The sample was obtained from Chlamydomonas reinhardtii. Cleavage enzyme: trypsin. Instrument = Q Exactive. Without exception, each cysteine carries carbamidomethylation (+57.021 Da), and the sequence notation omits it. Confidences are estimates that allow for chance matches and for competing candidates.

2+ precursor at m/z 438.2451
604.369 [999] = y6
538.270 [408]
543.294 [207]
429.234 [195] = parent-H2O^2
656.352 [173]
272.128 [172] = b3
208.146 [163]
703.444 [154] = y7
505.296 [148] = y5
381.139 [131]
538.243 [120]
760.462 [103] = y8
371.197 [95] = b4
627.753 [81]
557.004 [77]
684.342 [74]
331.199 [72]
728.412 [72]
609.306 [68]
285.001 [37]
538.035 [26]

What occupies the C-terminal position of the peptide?
Lysine, written K.

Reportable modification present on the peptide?
No modification to report.

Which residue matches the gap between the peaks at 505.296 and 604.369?
The difference is 99.073, which corresponds to valine (V), residue mass 99.068.

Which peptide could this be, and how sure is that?
DGVVSGLTK, 0.99